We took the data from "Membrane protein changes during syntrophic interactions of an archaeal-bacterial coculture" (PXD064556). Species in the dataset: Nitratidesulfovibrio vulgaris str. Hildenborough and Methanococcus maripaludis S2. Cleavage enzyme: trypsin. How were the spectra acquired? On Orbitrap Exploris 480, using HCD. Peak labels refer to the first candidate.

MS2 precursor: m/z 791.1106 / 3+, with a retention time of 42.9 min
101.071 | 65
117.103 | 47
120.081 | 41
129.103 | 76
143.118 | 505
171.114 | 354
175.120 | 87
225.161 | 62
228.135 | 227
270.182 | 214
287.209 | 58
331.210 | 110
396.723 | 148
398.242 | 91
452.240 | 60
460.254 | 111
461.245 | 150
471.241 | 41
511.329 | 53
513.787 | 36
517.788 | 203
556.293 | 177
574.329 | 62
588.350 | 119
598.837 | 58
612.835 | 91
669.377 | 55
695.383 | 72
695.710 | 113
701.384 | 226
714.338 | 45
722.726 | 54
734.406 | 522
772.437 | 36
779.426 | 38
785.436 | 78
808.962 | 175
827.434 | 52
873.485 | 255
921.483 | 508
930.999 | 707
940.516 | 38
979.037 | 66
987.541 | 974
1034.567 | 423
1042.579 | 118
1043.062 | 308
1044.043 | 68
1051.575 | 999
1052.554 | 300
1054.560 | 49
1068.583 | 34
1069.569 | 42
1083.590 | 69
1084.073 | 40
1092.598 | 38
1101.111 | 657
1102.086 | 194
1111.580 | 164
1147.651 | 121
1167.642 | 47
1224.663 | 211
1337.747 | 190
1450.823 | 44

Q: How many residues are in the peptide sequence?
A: It has 21 residues.

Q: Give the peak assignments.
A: 175.120 is y1 +R, 331.210 is y3 +GV, 460.254 is y4 +E, 588.350 is y5 +K, 396.723 is y7^2 +GF, 921.483 is y8 +E, 461.245 is y8^2, 1034.567 is y9 +I, 517.788 is y9^2, 1147.651 is y10 +I, 574.329 is y10^2, 808.962 is y14^2, 873.485 is y15^2 +E, 930.999 is y16^2 +D, 987.541 is y17^2 +L, 1051.575 is y18^2 +Q, 701.384 is y18^3, 1101.111 is y19^2 +V, 734.406 is y19^3, 171.114 is b2 +GI, 270.182 is b3 +V, 398.242 is b4 +Q, 511.329 is b5 +L, 1111.580 is b10, 556.293 is b10^2, 1224.663 is b11 +L, 612.835 is b11^2, 1337.747 is b12 +I, 669.377 is b12^2, 1450.823 is b13 +I, 452.240 is y8-H2O^2, 1043.062 is y18-NH3^2, 1092.598 is y19-NH3^2, 143.118 is a2, 1083.590 is a10, 785.436 is p-NH3^3, 228.135 is internal VQ, 101.071 is immonium Q, 120.081 is immonium F

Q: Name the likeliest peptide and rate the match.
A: GIVQLDEARELIIEGFKEGVR
Match probability: 99%